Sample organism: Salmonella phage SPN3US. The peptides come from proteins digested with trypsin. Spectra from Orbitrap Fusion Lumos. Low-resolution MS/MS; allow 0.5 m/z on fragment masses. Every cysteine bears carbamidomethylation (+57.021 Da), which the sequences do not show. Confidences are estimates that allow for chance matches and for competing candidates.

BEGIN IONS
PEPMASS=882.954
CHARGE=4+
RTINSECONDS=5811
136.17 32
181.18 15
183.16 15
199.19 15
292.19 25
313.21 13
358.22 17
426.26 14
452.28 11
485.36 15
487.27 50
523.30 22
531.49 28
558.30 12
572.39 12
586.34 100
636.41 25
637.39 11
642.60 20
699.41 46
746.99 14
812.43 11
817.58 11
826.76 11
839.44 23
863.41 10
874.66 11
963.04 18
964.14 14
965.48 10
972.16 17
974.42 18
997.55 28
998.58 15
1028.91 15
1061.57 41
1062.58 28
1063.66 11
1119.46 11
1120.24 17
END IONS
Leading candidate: YQNTTAEVQSHAHGLM[Oxidation]GTILSLVPTNIIASM[Oxidation]AK
Reliability: 90%
Other candidates: -
Modified residues: oxidation on M16 and oxidation on M31; Explained intensity: 37%; Backbone bonds with an ion: 9 of 32; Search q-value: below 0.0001; Order not shown by the fragments: Y1-Q2, N3-T18, L20-V23, P24-T25, N26-I27, M31-K33
Fragment ions: 136.17 [immonium Y] | 183.16 [y3(2+)] | 292.19 [b2] | 452.28 [y4] | 523.30 [y5] | 531.49 [y10(2+)] | 636.41 [y6] | 637.39 [y6 13C] | 863.41 [y8] | 963.04 [b18-H2O(2+)] | 965.48 [b27(3+)] | 972.16 [b18(2+)] | 1028.91 [b19(2+)] | 1061.57 [y10] | 1062.58 [y10 13C]